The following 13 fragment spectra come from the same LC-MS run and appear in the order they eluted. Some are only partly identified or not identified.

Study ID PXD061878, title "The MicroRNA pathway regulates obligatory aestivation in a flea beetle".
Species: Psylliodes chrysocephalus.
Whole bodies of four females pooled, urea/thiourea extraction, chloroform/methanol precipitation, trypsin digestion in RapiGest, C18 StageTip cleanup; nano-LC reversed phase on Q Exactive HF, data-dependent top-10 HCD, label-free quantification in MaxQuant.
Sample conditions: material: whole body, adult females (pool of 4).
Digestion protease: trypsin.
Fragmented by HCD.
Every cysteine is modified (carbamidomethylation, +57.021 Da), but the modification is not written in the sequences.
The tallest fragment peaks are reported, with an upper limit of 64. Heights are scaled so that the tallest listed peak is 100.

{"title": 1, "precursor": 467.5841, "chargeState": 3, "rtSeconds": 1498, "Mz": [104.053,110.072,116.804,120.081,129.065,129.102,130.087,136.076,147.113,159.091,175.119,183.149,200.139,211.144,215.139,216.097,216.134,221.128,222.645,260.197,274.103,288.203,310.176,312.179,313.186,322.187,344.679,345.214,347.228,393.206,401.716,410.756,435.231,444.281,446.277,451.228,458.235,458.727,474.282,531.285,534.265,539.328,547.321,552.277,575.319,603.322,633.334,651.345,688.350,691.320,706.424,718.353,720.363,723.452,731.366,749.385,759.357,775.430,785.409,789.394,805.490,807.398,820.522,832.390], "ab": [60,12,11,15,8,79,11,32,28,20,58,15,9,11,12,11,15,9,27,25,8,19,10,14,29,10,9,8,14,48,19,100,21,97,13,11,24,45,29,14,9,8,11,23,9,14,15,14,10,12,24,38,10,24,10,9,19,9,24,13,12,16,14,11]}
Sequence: AIHETVSSMPSKI selected as M+1 (highly likely, 90%)
Elemental formula: C60H102N16O20S
Calculated monoisotopic mass: 1398.7177 Da
Source protein: Aspartate aminotransferase (PSYICH_LOCUS5373, A0A9P0CRM2)
Taxon: Psylliodes chrysocephalus
Precursor neutral mass: 1399.730 Da (M+1 peak)
Residues the ladder does not order: A1-H3, K12-I13
Identified fragments:
mz,ion
260.197,y2 +KI
347.228,y3 +S
444.281,y4 +P
222.645,y4++
575.319,y5 +M
749.385,y7 +SS
322.187,b3 +AIH
451.228,b4 +E
552.277,b5 +T
651.345,b6 +V
534.265,b5-H2O
633.334,b6-H2O
720.363,b7-H2O
807.398,b8-H2O
313.186,int. PSK
104.053,immonium M
110.072,immonium H

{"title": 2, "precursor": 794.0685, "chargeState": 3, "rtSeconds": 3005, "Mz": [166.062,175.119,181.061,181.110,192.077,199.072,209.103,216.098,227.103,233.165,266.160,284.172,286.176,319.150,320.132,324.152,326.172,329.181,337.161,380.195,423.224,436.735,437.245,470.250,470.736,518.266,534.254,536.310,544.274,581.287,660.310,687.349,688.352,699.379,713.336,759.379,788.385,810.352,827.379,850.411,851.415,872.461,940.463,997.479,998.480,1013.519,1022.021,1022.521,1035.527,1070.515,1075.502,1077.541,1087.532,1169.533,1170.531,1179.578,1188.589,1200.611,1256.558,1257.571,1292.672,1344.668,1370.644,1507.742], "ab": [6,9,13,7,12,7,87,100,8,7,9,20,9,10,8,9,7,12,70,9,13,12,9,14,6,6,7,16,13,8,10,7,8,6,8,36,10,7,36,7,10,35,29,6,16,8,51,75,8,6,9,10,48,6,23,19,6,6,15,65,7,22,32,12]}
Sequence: AHQPPEVLYSGIFINNEWHK selected as M+1 (almost certain, 99%)
Elemental formula: C111H159N29O30
Calculated monoisotopic mass: 2378.1808 Da
Source protein: Aldehyde dehydrogenase domain-containing protein (PSYICH_LOCUS13986, A0A9P0GKG8)
Taxon: Psylliodes chrysocephalus
Precursor neutral mass: 2379.184 Da (M+1 peak)
Residues the ladder does not order: A1-H2, P4-E6, S10-G11, N16-E17, H19-K20
Identified fragments:
mz,ion
284.172,y2 +HK
470.250,y3 +W
713.336,y5 +NE
827.379,y6 +N
940.463,y7 +I
470.736,y7++
1087.532,y8 +F
544.274,y8++
1200.611,y9 +I
1344.668,y11 +SG
1507.742,y12 +Y
1022.021,y17++
209.103,b2 +AH
337.161,b3 +Q
660.310,b6 +PPE
759.379,b7 +V
380.195,b7++
872.461,b8 +L
436.735,b8++
1035.527,b9 +Y
518.266,b9++
1179.578,b11 +SG
1292.672,b12 +I
266.160,y2-H2O
581.287,y4-H2O
810.352,y6-NH3
1070.515,y8-NH3
1077.541,y18-NH3++
319.150,b3-H2O
320.132,b3-NH3
181.110,a2
227.103,int. PE
326.172,int. PEV
423.224,int. PPEV
536.310,int. PPEVL
1022.521,y17++ M+1

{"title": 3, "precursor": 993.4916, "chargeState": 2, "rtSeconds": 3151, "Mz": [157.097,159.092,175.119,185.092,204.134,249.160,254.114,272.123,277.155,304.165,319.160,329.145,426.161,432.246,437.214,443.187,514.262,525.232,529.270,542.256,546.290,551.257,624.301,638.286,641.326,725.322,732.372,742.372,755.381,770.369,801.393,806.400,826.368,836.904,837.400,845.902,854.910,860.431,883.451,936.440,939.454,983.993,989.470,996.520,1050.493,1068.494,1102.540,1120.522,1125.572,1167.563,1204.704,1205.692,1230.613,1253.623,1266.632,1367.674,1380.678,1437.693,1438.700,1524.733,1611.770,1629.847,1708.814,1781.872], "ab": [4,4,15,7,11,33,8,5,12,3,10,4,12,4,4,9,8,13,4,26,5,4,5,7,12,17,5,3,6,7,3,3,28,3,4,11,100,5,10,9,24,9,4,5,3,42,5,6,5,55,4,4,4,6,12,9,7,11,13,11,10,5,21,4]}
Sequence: FGVATAAHQIEGAWNLDGK selected as M+1 (highly likely, 90%)
Elemental formula: C89H133N25O27
Calculated monoisotopic mass: 1983.9803 Da
Source protein: beta-glucosidase (PSYICH_LOCUS11115, A0A9P0CY18)
Taxon: Psylliodes chrysocephalus
Precursor neutral mass: 1984.969 Da (M+1 peak)
Residues the ladder does not order: F1-V3, A4-A6, G12-A13, G18-K19
Identified fragments:
mz,ion
204.134,y2 +GK
319.160,y3 +D
432.246,y4 +L
546.290,y5 +N
732.372,y6 +W
860.431,y8 +GA
989.470,y9 +E
1102.540,y10 +I
1230.613,y11 +Q
1367.674,y12 +H
1438.700,y13 +A
304.165,b3 +FGV
755.381,b8
883.451,b9 +Q
996.520,b10 +I
1125.572,b11 +E
1253.623,b13 +GA
1781.872,b17
529.270,b6-H2O
983.993,p-H2O++
159.092,immonium W

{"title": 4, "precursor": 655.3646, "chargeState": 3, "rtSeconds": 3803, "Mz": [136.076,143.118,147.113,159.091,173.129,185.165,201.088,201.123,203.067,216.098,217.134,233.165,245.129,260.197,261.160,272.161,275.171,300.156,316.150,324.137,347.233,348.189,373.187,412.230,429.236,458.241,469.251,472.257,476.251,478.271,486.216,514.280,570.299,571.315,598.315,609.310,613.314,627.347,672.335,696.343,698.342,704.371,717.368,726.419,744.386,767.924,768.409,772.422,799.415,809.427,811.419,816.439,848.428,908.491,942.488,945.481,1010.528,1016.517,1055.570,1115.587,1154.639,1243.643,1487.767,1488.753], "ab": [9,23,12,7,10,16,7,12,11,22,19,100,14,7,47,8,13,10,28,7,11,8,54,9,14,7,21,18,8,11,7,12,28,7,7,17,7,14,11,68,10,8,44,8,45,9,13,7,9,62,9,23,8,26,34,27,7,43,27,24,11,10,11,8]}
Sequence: SDLLKPGSSGLVISMMSIK selected as M+1 (highly likely, 90%)
Elemental formula: C85H151N21O27S2
Calculated monoisotopic mass: 1962.0530 Da
Source protein: Firefly luciferase (PSYICH_LOCUS4076, A0A9P0CQJ3)
Taxon: Psylliodes chrysocephalus
Precursor neutral mass: 1963.072 Da (M+1 peak)
Residues the ladder does not order: S1-D2, K5-G10
Identified fragments:
mz,ion
147.113,y1 +K
260.197,y2 +I
347.233,y3 +S
478.271,y4 +M
609.310,y5 +M
696.343,y6 +S
809.427,y7 +I
908.491,y8 +V
767.924,y15++
203.067,b2 +SD
316.150,b3 +L
429.236,b4 +L
942.488,b10
1055.570,b11 +L
1154.639,b12 +V

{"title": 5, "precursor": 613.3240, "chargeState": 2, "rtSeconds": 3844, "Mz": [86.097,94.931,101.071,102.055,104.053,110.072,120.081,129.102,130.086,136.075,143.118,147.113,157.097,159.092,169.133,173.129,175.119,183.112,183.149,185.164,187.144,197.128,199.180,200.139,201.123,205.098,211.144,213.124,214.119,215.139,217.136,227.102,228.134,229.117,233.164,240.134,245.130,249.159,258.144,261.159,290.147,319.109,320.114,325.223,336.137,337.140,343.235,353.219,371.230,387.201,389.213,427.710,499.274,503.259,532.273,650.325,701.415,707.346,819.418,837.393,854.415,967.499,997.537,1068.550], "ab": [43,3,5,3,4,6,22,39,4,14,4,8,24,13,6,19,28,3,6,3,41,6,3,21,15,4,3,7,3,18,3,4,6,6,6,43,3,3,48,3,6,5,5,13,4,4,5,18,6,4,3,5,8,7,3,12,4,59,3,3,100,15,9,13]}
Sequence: GVTIFGFNVDR selected as M+1 (almost certain, 99%)
Elemental formula: C56H85N15O16
Calculated monoisotopic mass: 1223.6299 Da
Source protein: Heparanase (PSYICH_LOCUS14586, A0A9P0D9I6)
Taxon: Psylliodes chrysocephalus
Precursor neutral mass: 1224.633 Da (M+1 peak)
Residues the ladder does not order: G1-V2
Identified fragments:
mz,ion
175.119,y1 +R
290.147,y2 +D
389.213,y3 +V
503.259,y4 +N
650.325,y5 +F
707.346,y6 +G
854.415,y7 +F
427.710,y7++
967.499,y8 +I
1068.550,y9 +T
157.097,b2 +GV
258.144,b3 +T
371.230,b4 +I
837.393,y7-NH3
240.134,b3-H2O
353.219,b4-H2O
129.102,a2
343.235,a4
173.129,int. VT-CO
183.112,int. VT-H2O
187.144,int. TI-CO
197.128,int. TI-H2O
201.123,int. VT
205.098,int. FG
214.119,int. NV
215.139,int. TI
233.164,int. IF-CO
261.159,int. IF
86.097,immonium L/I
120.081,immonium F

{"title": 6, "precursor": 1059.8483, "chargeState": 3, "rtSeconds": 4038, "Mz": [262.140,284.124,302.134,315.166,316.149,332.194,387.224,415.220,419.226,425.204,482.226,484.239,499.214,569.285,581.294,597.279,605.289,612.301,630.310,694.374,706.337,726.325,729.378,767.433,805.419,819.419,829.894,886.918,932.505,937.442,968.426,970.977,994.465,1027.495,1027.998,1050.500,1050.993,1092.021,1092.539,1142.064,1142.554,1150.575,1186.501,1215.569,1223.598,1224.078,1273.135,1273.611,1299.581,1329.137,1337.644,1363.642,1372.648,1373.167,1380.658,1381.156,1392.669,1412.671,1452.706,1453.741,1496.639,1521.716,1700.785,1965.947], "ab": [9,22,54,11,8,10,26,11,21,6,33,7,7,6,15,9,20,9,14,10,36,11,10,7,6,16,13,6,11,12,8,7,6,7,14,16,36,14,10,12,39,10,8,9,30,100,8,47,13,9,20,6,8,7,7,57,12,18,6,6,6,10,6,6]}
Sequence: VSDISQVYTQN[Deamidated]AEMRPLGCSMLLVGYDK selected as M+2 (more likely than not, 65%); VSDISQVYTQ[Deamidated]NAEMRPLGCSMLLVGYDK selected as M+2 (less likely, 25%)
Source protein: Proteasome subunit alpha type (PSYICH_LOCUS7971, A0A9P0CYB7)
Taxon: Psylliodes chrysocephalus
Precursor neutral mass: 3176.523 Da (M+2 peak)
Identified fragments (best match):
mz,ion
262.140,y2 +DK
425.204,y3 +Y
482.226,y4 +G
581.294,y5 +V
694.374,y6 +L
1027.998,y18++
1092.021,y19++ +Q
1142.554,y20++ +T
1224.078,y21++ +Y
1273.611,y22++ +V
1337.644,y23++ +Q
1381.156,y24++ +S
302.134,b3 +VSD
415.220,b4 +I
630.310,b6 +SQ
729.378,b7 +V
1215.569,y21-NH3++
1329.137,y23-NH3++
1372.648,y24-NH3++
284.124,b3-H2O
484.239,b5-H2O
612.301,b6-H2O
387.224,a4
315.166,int. SQV
316.149,int. SDI

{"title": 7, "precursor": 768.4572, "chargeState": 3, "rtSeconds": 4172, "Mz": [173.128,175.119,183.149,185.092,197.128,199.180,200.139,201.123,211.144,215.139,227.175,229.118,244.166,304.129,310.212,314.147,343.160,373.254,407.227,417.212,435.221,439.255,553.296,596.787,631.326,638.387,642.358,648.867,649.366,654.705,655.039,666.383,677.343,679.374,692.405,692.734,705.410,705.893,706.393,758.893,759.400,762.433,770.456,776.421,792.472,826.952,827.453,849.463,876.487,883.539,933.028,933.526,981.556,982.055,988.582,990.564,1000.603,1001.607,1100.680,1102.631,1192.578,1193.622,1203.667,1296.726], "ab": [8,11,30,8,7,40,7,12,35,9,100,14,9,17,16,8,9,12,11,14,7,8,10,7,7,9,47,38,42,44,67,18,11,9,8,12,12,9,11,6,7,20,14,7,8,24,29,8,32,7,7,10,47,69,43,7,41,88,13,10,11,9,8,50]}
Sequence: ILIPLVENLPSGTAIKPGDVVR selected as M+2 (almost certain, 99%)
Elemental formula: C105H181N27O30
Calculated monoisotopic mass: 2300.3468 Da
Source protein: Cytosol aminopeptidase (PSYICH_LOCUS6990, A0A9P0CPN5)
Taxon: Psylliodes chrysocephalus
Precursor neutral mass: 2302.350 Da (M+2 peak)
Residues the ladder does not order: P10-A14, P17-D19
Identified fragments:
mz,ion
175.119,y1 +R
373.254,y3 +VV
642.358,y6 +PGD
770.456,y7 +K
883.539,y8 +I
1296.726,y13
648.867,y13++
705.410,y14++ +L
762.433,y15++ +N
826.952,y16++ +E
876.487,y17++ +V
933.028,y18++ +L
981.556,y19++ +P
654.705,y19+++
692.405,y20+++ +I
227.175,b2 +IL
199.180,a2
310.212,int. PLV
343.160,int. VEN
439.255,int. PLVE
553.296,int. PLVEN
666.383,int. PLVENL
649.366,y13++ M+1
655.039,y19+++ M+1
692.734,y20+++ M+1
827.453,y16++ M+1
933.526,y18++ M+1
982.055,y19++ M+1

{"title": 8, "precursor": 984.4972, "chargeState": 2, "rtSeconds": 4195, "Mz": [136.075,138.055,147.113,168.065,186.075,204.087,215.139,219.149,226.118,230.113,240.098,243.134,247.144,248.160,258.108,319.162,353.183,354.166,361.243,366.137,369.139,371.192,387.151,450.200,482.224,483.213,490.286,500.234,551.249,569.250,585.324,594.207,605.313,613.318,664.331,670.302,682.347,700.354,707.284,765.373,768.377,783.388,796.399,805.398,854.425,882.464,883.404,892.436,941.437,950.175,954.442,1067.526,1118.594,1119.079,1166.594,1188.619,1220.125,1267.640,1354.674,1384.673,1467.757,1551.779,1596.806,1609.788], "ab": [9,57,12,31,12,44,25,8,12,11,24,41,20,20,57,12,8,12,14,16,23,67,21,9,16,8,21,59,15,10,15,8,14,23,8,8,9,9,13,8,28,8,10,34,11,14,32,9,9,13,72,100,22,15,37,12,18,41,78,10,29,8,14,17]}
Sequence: IEQELSTVIADYDEITK selected as M+1 (almost certain, 99%)
Elemental formula: C86H139N19O33
Calculated monoisotopic mass: 1965.9783 Da
Source protein: Paramyosin (PSYICH_LOCUS13448, A0A9P0GES1)
Taxon: Psylliodes chrysocephalus
Precursor neutral mass: 1966.980 Da (M+1 peak)
Residues the ladder does not order: I1-E2
Identified fragments:
mz,ion
147.113,y1 +K
248.160,y2 +T
361.243,y3 +I
490.286,y4 +E
605.313,y5 +D
768.377,y6 +Y
883.404,y7 +D
954.442,y8 +A
1067.526,y9 +I
1166.594,y10 +V
1267.640,y11 +T
1354.674,y12 +S
1467.757,y13 +L
1596.806,y14 +E
243.134,b2 +IE
371.192,b3 +Q
500.234,b4 +E
613.318,b5 +L
700.354,b6 +S
854.425,y15-NH3++
353.183,b3-H2O
354.166,b3-NH3
482.224,b4-H2O
483.213,b4-NH3
682.347,b6-H2O
783.388,b7-H2O
882.464,b8-H2O
215.139,a2
585.324,a5
230.113,int. EQ-CO
240.098,int. EQ-H2O
258.108,int. EQ
369.139,int. EQE-H2O
387.151,int. EQE
136.075,immonium Y

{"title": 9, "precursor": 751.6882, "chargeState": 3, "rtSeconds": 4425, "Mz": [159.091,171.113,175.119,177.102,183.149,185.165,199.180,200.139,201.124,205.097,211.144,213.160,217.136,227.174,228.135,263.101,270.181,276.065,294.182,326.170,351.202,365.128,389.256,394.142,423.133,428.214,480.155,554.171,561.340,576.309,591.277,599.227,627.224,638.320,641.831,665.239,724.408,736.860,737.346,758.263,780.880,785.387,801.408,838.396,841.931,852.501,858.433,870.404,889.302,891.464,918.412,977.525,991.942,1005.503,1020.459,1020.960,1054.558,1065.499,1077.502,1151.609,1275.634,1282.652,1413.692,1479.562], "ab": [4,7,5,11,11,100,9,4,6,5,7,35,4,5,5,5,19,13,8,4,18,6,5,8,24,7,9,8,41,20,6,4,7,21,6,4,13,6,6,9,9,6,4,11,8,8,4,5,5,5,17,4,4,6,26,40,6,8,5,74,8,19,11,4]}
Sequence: VLGFCDFMMPSDKYPIGFK selected as M+1 (almost certain, 99%)
Elemental formula: C105H154N22O27S3
Calculated monoisotopic mass: 2251.0516 Da
Source protein: Sodium/potassium-transporting ATPase subunit alpha (PSYICH_LOCUS10938, A0A9P0GD64)
Taxon: Psylliodes chrysocephalus
Precursor neutral mass: 2252.043 Da (M+1 peak)
Residues the ladder does not order: V1-L2, S11-D12, P15-I16, F18-K19
Identified fragments:
mz,ion
294.182,y2 +FK
351.202,y3 +G
561.340,y5 +PI
724.408,y6 +Y
852.501,y7 +K
1054.558,y9 +SD
1151.609,y10 +P
576.309,y10++
1282.652,y11 +M
641.831,y11++
1413.692,y12 +M
780.880,y13++ +F
838.396,y14++ +D
918.412,y15++ +C
991.942,y16++ +F
1020.459,y17++ +G
213.160,b2 +VL
270.181,b3 +G
185.165,a2
171.113,int. LG
177.102,int. GF-CO
183.149,int. PI-CO
205.097,int. GF
211.144,int. PI
263.101,int. DF
276.065,int. CD
365.128,int. GFC
394.142,int. DFM
423.133,int. FCD
428.214,int. PSDK
480.155,int. GFCD
554.171,int. CDFM
591.277,int. PSDKY
1020.960,y17++ M+1

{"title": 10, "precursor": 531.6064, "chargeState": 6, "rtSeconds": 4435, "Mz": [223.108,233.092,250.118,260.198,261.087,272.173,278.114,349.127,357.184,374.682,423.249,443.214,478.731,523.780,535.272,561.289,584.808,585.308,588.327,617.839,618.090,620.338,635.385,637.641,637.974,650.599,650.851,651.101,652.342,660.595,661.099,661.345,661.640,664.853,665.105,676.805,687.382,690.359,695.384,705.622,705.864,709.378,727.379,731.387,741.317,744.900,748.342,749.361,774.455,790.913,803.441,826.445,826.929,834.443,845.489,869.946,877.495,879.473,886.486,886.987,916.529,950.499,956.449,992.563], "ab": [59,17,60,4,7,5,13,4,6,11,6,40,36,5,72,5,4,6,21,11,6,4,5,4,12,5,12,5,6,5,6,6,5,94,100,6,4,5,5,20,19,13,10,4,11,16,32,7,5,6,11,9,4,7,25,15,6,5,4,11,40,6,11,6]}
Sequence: NYSYGMLRMLVNRFAQAVLAHCGMKPR selected as M+1 (highly likely, 85%)
Elemental formula: C139H223N43O35S4
Calculated monoisotopic mass: 3182.5875 Da
Source protein: Luciferin 4-monooxygenase (PSYICH_LOCUS7509, A0A9P0CUF8)
Taxon: Psylliodes chrysocephalus
Precursor neutral mass: 3183.595 Da (M+1 peak)
Residues the ladder does not order: N1-Y2, S3-L10, V11-A17, G23-K25, P26-R27
Identified fragments:
mz,ion
272.173,y2 +PR
588.327,y5 +GMK
374.682,y6++ +C
443.214,y7++ +H
956.449,y8 +A
478.731,y8++
535.272,y9++ +L
357.184,y9+++
584.808,y10++ +V
652.342,y17+++
278.114,b2 +NY
261.087,b2-NH3
250.118,a2
585.308,y10++ M+1

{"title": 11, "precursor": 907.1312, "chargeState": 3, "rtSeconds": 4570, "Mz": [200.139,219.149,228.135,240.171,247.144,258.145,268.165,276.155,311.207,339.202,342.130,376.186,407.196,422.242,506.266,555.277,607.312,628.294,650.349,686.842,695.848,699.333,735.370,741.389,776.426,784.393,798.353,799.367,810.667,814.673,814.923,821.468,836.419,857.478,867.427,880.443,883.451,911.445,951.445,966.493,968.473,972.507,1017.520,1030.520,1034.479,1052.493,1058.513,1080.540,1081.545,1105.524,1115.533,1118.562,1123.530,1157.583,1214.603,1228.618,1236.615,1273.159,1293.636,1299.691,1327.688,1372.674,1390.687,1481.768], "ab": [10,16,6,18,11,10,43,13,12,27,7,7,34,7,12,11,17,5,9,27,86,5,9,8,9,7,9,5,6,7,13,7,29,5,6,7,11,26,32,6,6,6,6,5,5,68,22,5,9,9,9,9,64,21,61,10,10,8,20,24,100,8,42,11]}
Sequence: VFEMGPHLFVGLPGLATDTQTVMEK selected as M+2 (almost certain, 99%)
Elemental formula: C123H193N29O36S2
Calculated monoisotopic mass: 2716.3604 Da
Source protein: Proteasome subunit beta (PSYICH_LOCUS8273, A0A9P0GF49)
Taxon: Psylliodes chrysocephalus
Precursor neutral mass: 2718.372 Da (M+2 peak)
Residues the ladder does not order: V1-F2, M4-L8, E24-K25
Identified fragments:
mz,ion
276.155,y2 +EK
407.196,y3 +M
506.266,y4 +V
607.312,y5 +T
735.370,y6 +Q
836.419,y7 +T
951.445,y8 +D
1052.493,y9 +T
1123.530,y10 +A
1236.615,y11 +L
1293.636,y12 +G
1390.687,y13 +P
695.848,y13++
247.144,b2 +VF
376.186,b3 +E
911.445,b8
1058.513,b9 +F
1157.583,b10 +V
1214.603,b11 +G
1327.688,b12 +L
1481.768,b14 +PG
741.389,b14++
258.145,y2-H2O
1034.479,y9-H2O
1105.524,y10-H2O
1372.674,y13-H2O
686.842,y13-H2O++
219.149,a2
883.451,a8
1030.520,a9
1299.691,a12
268.165,int. GLP
339.202,int. PGLA
555.277,int. PGLATD

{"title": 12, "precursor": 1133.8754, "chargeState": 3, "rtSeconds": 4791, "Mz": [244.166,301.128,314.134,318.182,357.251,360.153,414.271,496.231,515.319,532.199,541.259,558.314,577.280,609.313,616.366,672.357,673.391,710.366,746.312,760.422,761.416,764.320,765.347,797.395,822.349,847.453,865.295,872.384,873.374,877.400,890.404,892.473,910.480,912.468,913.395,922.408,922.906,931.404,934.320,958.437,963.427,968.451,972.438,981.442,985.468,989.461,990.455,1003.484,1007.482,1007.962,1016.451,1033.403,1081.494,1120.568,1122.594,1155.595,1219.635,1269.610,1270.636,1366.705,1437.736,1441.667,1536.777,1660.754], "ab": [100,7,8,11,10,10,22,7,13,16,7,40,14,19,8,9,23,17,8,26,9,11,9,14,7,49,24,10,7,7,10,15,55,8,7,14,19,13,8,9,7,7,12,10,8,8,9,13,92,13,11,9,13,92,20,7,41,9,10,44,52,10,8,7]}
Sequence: TVTPHNFLPFDGDSMDSVAFVLCSSGTTGLPK selected as M+2 (almost certain, 99%)
Elemental formula: C150H229N37O49S2
Calculated monoisotopic mass: 3396.6006 Da
Source protein: Luciferin 4-monooxygenase (PSYICH_LOCUS13483, A0A9P0D2T8)
Taxon: Psylliodes chrysocephalus
Precursor neutral mass: 3398.604 Da (M+2 peak)
Residues the ladder does not order: T1-F7, P9-D13, S14-S17, P31-K32
Identified fragments:
mz,ion
244.166,y2 +PK
357.251,y3 +L
414.271,y4 +G
515.319,y5 +T
616.366,y6 +T
673.391,y7 +G
760.422,y8 +S
847.453,y9 +S
1007.482,y10 +C
1120.568,y11 +L
1219.635,y12 +V
1366.705,y13 +F
1437.736,y14 +A
797.395,b7
910.480,b8 +L
1441.667,b13
931.404,b17++
1016.451,b19++ +VA
990.455,y10-NH3
710.366,y14-H2O++
892.473,b8-H2O
922.408,b17-H2O++
318.182,int. VAF
360.153,int. PFD
496.231,int. PHNF
609.313,int. PHNFL
922.906,b17-H2O++ M+1

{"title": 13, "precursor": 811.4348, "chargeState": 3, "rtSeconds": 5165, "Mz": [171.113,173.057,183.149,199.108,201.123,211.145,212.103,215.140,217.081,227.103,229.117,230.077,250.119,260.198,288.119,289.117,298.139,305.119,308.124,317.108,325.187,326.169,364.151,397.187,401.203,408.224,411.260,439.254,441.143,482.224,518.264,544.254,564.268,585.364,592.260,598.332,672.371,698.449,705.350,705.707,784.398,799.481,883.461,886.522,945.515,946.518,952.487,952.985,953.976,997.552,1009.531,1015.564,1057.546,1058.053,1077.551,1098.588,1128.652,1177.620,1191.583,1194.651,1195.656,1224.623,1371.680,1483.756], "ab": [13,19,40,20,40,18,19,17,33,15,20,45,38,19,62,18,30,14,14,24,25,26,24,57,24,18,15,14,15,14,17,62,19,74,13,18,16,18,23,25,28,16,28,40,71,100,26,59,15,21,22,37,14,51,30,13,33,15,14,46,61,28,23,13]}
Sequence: EVSFEIPEATTVIESTLPLDIK selected as M+1 (highly likely, 90%)
Elemental formula: C110H179N23O38
Calculated monoisotopic mass: 2430.2781 Da
Source protein: Ankyrin-2 (PSYICH_LOCUS9290, A0A9P0CU19)
Taxon: Psylliodes chrysocephalus
Precursor neutral mass: 2431.283 Da (M+1 peak)
Residues the ladder does not order: E1-V2, S3-E5, P7-V12, P18-D20, I21-K22
Identified fragments:
mz,ion
260.198,y2 +IK
585.364,y5 +PLD
698.449,y6 +L
799.481,y7 +T
886.522,y8 +S
1015.564,y9 +E
1128.652,y10 +I
229.117,b2 +EV
592.260,b5 +SFE
705.350,b6 +I
997.552,y9-H2O
298.139,b3-H2O
784.398,b7-H2O
201.123,a2
564.268,a5
326.169,int. PLD
364.151,int. SFE
439.254,int. LPLD